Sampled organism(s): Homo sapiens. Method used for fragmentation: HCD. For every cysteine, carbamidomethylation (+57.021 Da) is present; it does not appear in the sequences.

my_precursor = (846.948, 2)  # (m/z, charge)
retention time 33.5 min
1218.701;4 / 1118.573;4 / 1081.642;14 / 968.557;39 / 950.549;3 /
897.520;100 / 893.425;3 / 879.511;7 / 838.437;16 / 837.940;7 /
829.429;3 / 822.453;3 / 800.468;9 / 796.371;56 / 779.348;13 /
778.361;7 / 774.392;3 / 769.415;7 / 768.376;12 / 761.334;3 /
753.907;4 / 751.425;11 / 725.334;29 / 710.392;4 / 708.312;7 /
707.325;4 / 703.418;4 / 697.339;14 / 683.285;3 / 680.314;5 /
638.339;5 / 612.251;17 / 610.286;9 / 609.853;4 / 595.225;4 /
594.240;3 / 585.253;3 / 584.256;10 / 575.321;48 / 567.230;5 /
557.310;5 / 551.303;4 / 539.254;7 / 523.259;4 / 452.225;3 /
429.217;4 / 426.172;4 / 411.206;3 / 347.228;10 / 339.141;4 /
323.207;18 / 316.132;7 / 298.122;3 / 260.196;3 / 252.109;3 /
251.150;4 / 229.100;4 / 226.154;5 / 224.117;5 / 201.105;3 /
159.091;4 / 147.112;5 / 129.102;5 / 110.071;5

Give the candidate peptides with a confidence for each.
WSSNHLAPPKPMSLK
Confidence: 99%

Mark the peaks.
| m/z | ion |
|---|---|
| 897.520 | y(8) |
| 796.371 | b(7) |
| 575.321 | y(5) |
| 968.557 | y(9) |
| 725.334 | b(6) |
| 323.207 | internal PPK |
| 612.251 | b(5) |
| 838.437 | prec-NH3++ |
| 697.339 | a(6) |
| 1081.642 | y(10) |
| 779.348 | b(7)-NH3 |
| 768.376 | a(7) |
| 584.256 | a(5) |
| 347.228 | y(3) |
| 800.468 | y(7) |
| 879.511 | y(8)-H2O |
| 708.312 | b(6)-NH3 |
| 837.940 | prec-H2O++ |
| 316.132 | internal PMS |
| 778.361 | b(7)-H2O |
| 557.310 | y(5)-H2O |
| 226.154 | internal PK |
| 147.112 | y(1) |
| 129.102 | y(1)-H2O |
| 110.071 | immonium H |
| 609.853 | y(11)++ |
| 707.325 | b(6)-H2O |
| 753.907 | y(14)++ |
| 159.091 | immonium W |
| 595.225 | b(5)-NH3 |
| 339.141 | internal SNH |
| 229.100 | internal PM |
| 551.303 | internal PPKPM |
| 1218.701 | y(11) |
| 251.150 | internal HL |
| 426.172 | internal SSNH |
| 710.392 | y(13)++ |
| 703.418 | y(6) |
| 1118.573 | b(10) |
| 429.217 | internal PMSL |
| 260.196 | y(2) |
| 201.105 | internal PM-CO |
| 252.109 | internal NH |
| 950.549 | y(9)-H2O |
| 298.122 | internal PMS-H2O |
| 452.225 | internal SNHL |
| 594.240 | b(5)-H2O |
| 893.425 | b(8) |

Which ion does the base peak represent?
m/z 897.520 is due to y(8), that is, the last 8 residues (PPKPMSLK), charge 1+.

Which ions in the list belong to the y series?
y1, y2, y3, y5, y6, y7, y8, y9, y10, y11, y13 and y14.